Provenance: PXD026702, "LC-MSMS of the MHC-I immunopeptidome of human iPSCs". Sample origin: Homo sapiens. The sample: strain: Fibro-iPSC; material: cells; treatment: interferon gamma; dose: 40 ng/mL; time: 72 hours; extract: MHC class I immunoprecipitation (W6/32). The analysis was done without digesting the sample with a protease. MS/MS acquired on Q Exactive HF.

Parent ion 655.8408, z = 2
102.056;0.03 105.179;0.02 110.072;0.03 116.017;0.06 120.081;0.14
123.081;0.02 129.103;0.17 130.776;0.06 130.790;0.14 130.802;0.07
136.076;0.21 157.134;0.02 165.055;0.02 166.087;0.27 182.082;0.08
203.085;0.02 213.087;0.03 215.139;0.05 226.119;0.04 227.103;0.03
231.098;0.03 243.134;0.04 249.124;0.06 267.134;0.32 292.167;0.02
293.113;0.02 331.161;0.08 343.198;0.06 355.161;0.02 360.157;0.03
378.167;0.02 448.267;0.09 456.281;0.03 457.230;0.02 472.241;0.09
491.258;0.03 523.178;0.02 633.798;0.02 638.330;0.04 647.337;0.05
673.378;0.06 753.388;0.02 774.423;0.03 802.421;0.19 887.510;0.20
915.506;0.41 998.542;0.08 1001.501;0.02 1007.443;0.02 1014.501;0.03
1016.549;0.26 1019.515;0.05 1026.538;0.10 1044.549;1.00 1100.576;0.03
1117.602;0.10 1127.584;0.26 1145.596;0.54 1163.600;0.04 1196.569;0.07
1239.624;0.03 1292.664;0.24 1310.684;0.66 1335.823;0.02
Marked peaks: 102.056 -> immonium E, 120.081 -> immonium F, 136.076 -> immonium Y, 166.087 -> y1+, 213.087 -> int. ET-H2O, 215.139 -> int. EL-CO, 226.119 -> int. PQ, 231.098 -> int. ET, 243.134 -> int. EL, 249.124 -> y2-H2O+, 267.134 -> y2+, 292.167 -> b2+, 355.161 -> int. PQE, 378.167 -> y3-H2O+, 448.267 -> b3+, 673.378 -> b5+, 774.423 -> a6+, 802.421 -> b6+, 887.510 -> a7+, 915.506 -> b7+, 1001.501 -> y8-H2O+, 1016.549 -> a8+, 1019.515 -> y8+, 1026.538 -> b8-H2O+, 1044.549 -> b8+, 1117.602 -> a9+, 1127.584 -> b9-H2O+, 1145.596 -> b9+, 1310.684 -> p+
First choice: YKRPQELETF
Confidence: very strong, 99%
Modifications: none
Calculated mass: 1309.6667 Da
Error: +0.3 ppm
Intensity explained: 74%
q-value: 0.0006
Order taken from the database: Y1-K2, P4-Q5